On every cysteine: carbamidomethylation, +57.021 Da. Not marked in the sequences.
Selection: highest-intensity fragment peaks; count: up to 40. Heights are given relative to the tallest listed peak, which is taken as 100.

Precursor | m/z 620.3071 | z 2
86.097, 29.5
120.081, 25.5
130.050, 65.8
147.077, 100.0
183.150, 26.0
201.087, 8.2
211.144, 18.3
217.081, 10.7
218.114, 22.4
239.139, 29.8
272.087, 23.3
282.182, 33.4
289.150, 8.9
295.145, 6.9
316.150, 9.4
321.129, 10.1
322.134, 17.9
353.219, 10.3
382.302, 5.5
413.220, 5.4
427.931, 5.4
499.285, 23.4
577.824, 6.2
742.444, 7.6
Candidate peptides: {"TDVFFMPIAAQ": 0.99}
PTMs: none
Formula: C58H86N12O16S
Share of listed intensity explained: 79%
Bond coverage: 6 of 10
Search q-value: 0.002
Neutral mass: 1238.600 Da
Specificity: one end was not made by the enzyme
Order taken from the database: T1-D2, F4-M6, P7-I8
Fragment annotation: [(86.097, "imm. L/I"), (120.081, "imm. F"), (130.050, "y1-NH3"), (147.077, "y1"), (183.150, "int PI-CO"), (201.087, "y2-NH3"), (211.144, "int PI"), (217.081, "b2"), (218.114, "y2"), (282.182, "int PIA"), (289.150, "y3"), (295.145, "int FF"), (316.150, "b3"), (353.219, "int PIAA"), (413.220, "int MPIA"), (499.285, "y5")]

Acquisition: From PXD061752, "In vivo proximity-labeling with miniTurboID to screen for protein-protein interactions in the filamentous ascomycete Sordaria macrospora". Sample organism: Sordaria macrospora. Experimental condition: material: mycelium, biotin affinity-enriched proteins; medium: Biomalt maize medium. Protein digestion was performed with trypsin. Mass spectrometer: Q Exactive HF. Fragment peaks have been charge-reduced to 1+ wherever their charge could be determined.